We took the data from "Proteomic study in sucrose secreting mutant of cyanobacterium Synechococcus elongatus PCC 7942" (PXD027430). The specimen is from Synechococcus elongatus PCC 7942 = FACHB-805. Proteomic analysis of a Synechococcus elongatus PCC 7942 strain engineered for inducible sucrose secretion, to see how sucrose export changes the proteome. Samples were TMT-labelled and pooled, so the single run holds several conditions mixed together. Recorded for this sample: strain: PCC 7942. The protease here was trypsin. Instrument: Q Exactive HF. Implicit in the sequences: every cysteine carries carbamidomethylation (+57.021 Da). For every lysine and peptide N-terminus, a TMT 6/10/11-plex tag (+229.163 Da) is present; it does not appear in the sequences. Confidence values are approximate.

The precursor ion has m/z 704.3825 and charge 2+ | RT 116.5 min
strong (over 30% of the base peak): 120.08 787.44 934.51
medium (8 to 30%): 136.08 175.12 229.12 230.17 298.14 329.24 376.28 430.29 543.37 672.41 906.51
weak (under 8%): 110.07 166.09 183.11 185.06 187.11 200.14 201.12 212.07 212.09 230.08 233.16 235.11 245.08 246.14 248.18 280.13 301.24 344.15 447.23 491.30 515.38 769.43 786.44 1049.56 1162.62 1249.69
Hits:
#1 VTIEDFIDNL | 99%
Elemental formula: C61[13C]4H103N12[15N]O21; Calculated monoisotopic mass: 1406.7496 Da; Cleavages seen: 7 of 9; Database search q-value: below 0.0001; Organism: Synechococcus elongatus; Precursor neutral mass: 1406.750 Da; Residues whose order the peaks leave open: I7-D8, N9-L10
Peaks accounted for: y2 (246.14); b1 (329.24); b2 (430.29); b3 (543.37); b4 (672.41); b5 (787.44); b6 (934.51); b8 (1162.62); y2-NH3 (229.12); y3-NH3 (344.15); b5-H2O (769.43); a1 (301.24); a3 (515.38); a6 (906.51); int(DN) (230.08); int(ED) (245.08); imm(F) (120.08); cleaved tag (230.17)